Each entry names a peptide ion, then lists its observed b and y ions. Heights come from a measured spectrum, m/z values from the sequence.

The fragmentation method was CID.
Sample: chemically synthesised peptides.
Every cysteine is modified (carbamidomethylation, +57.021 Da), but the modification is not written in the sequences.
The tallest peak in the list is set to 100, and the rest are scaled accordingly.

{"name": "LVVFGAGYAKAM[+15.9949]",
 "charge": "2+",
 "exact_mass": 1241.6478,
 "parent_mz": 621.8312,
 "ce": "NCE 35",
 "mz_array": [213.160, 237.090, 312.228, 364.176, 365.185, 392.687, 436.222, 459.297, 466.221, 515.755, 516.318, 539.308, 565.289, 587.355, 599.286, 644.377, 656.307, 727.344, 784.366, 807.440, 878.477, 931.434, 1006.572, 1030.503, 1077.609, 1129.571],
 "intensity_array": [17, 8, 19, 1, 25, 1, 42, 11, 7, 76, 76, 2, 2, 45, 30, 14, 100, 32, 76, 27, 23, 65, 15, 28, 19, 1],
 "label": ["b2", "y2", "b3", "y7^2", "y3", "y8^2", "y4", "b4", "y9^2", "y10^2", "b5", "b11^2", "y11^2", "b6", "y5", "b7", "y6", "y7", "y8", "b8", "b9", "y9", "b10", "y10", "b11", "y11"]}

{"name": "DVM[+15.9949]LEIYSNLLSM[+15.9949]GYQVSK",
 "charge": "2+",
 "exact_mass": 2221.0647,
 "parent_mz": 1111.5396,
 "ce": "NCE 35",
 "mz_array": [333.213, 362.138, 461.272, 475.222, 571.300, 604.265, 624.335, 671.837, 681.357, 717.349, 753.369, 828.392, 874.432, 880.412, 915.424, 930.974, 967.444, 1004.492, 1028.508, 1054.026, 1081.487, 1141.592, 1194.571, 1255.635, 1307.655, 1342.667, 1394.687, 1505.730, 1541.723, 1598.744, 1618.815, 1747.857, 1761.807, 1860.941, 1889.866, 1988.934],
 "intensity_array": [4, 4, 17, 3, 1, 10, 7, 1, 32, 15, 1, 24, 1, 17, 100, 2, 14, 5, 40, 1, 5, 16, 46, 22, 58, 41, 10, 36, 15, 4, 11, 3, 30, 1, 19, 41],
 "label": ["y3", "b3", "y4", "b4", "y10^2", "b5", "y5", "y12^2", "y6", "b6", "y13^2", "y7", "y15^2", "b7", "y8", "y16^2", "b8", "y17^2", "y9", "y18^2", "b9", "y10", "b10", "y11", "b11", "y12", "b12", "y13", "b13", "b14", "y14", "y15", "b15", "y16", "b16", "b17"]}

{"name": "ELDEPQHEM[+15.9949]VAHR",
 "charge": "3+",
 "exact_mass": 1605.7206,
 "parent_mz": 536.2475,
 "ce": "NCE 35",
 "mz_array": [175.119, 192.111, 241.645, 243.134, 312.178, 315.163, 358.161, 379.684, 383.215, 425.190, 448.214, 482.283, 487.203, 512.243, 560.769, 584.256, 612.764, 625.291, 629.319, 648.282, 682.804, 712.315, 716.812, 739.346, 758.361, 849.374, 895.420, 978.416, 1023.479, 1125.452, 1295.557],
 "intensity_array": [1, 1, 1, 1, 2, 1, 1, 1, 2, 1, 4, 2, 1, 2, 100, 1, 1, 5, 1, 1, 14, 1, 1, 3, 1, 1, 1, 1, 1, 1, 1],
 "label": ["y1", "y3^2", "y4^2", "b2", "y2", "y5^2", "b3", "y6^2", "y3", "b7^2", "y7^2", "y4", "b4", "y8^2", "y9^2", "b5", "b10^2", "y10^2", "y5", "b11^2", "y11^2", "b6", "b12^2", "y12^2", "y6", "b7", "y7", "b8", "y8", "b9", "b11"]}